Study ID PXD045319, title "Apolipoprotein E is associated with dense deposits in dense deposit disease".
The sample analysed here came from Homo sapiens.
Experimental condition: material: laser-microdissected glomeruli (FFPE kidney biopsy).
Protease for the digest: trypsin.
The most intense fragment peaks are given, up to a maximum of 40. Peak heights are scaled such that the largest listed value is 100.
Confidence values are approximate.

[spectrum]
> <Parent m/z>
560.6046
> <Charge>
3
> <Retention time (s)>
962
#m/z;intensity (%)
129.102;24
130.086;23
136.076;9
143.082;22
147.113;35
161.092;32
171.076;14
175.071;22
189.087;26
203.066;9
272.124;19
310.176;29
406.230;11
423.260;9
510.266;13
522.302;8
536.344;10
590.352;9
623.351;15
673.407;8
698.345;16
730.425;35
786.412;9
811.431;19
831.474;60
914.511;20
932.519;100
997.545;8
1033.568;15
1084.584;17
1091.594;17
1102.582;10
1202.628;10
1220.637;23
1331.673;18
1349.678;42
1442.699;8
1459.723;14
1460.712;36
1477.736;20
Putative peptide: DSQEEEK(me)TEALTSAK
Estimated probability: 0.55
Other candidates: DSQEEE(me)KTEALTSAK (0.15); DSQEEEKTE(me)ALTSAK (0.15)
The doubt is over which residue is modified.
Neutral mass: 1678.792 Da
Assigned peaks (best match): 147.113 = y1 +K; 406.230 = y4 +TSA; 590.352 = y6 +AL; 1091.594 = y10; 1220.637 = y11 +E; 1349.678 = y12 +E; 1477.736 = y13 +Q; 203.066 = b2 +DS; 129.102 = y1-H2O; 130.086 = y1-NH3; 1202.628 = y11-H2O; 1331.673 = y12-H2O; 1459.723 = y13-H2O; 1460.712 = y13-NH3; 175.071 = a2